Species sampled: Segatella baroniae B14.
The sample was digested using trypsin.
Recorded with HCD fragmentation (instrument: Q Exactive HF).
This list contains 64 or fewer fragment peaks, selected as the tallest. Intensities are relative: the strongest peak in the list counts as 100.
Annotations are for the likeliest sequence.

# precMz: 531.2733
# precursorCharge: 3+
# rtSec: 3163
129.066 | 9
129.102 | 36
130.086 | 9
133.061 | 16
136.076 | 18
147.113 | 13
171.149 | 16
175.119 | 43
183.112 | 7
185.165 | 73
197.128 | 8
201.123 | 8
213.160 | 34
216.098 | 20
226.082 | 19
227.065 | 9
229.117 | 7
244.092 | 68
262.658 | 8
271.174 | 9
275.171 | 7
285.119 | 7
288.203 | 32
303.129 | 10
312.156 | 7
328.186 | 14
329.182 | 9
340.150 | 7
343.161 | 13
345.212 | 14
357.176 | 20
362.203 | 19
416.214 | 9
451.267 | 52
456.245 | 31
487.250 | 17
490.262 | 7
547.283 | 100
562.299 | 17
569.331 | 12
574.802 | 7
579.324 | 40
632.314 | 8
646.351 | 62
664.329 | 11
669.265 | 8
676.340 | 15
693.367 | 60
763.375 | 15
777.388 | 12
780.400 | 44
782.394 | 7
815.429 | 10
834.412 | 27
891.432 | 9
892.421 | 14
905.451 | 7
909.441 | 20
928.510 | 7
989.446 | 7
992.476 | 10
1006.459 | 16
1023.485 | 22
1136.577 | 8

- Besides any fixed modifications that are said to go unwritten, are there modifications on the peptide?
  No, nothing to report.

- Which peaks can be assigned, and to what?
  147.113 y1 +K | 275.171 y3 +GA | 362.203 y4 +S | 490.262 y5 +Q | 547.283 y6 +G | 646.351 y7 +V | 777.388 y8 +M | 834.412 y9 +G | 905.451 y10 +A | 992.476 y11 +S | 303.129 b3 +SSQ | 416.214 b4 +I | 487.250 b5 +A | 815.429 b9 | 129.102 y1-H2O | 130.086 y1-NH3 | 201.123 y2-NH3 | 285.119 b3-H2O | 216.098 internal SAG | 329.182 internal SQI

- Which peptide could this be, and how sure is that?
  - SSQIAISAGMVGQSGAK - 99%
Likely also present: LVDQINESNQYIR/3 at m/z 531.27, with 175.119 y1 | 213.160 b2 | 288.203 y2 | 328.186 b3 | 451.267 y3 | 456.245 b4 | 569.331 b5 | 579.324 y4 | 693.367 y5 | 780.400 y6 | 909.441 y7 | 1023.485 y8